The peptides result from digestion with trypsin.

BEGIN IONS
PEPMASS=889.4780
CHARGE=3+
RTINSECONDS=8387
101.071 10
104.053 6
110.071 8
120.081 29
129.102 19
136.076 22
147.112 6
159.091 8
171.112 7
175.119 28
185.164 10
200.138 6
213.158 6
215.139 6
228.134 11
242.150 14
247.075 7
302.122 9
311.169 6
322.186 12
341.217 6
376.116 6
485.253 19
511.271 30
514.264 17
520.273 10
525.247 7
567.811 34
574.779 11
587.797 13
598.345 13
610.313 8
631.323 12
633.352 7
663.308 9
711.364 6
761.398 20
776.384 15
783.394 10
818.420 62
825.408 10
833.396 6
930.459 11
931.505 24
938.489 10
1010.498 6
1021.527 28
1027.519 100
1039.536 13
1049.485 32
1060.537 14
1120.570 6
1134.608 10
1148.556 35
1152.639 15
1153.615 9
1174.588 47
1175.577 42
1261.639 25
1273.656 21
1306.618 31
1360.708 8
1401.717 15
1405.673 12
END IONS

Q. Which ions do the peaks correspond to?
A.
mz,ion
101.071,imm(Q)
120.081,imm(F)
136.076,imm(Y)
171.112,a2
175.119,y1
228.134,a3
341.217,int QVL
514.264,y8++
587.797,y9++
711.364,b7
783.394,y6
825.408,b8
930.459,y7
938.489,b9
1010.498,y8-NH3
1021.527,b10-H2O
1027.519,y8
1039.536,b10
1134.608,b11-H2O
1152.639,b11
1174.588,y9
1273.656,y10
1401.717,y11

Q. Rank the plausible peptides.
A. TPGDQVLNLTILQVFPFTYESKR
Confidence: secure, 98%
Another precursor seems to contribute: KGDQAYLTGDVLVMDELGYLYFR/3 at m/z 889.44, with y2 322.186, y3 485.253, b6 663.308, y5 761.398, y6 818.420, y7 931.505, b10 1049.485, b11 1148.556, y9 1175.577, b12 1261.639, y10 1306.618, b13 1360.708, y11 1405.673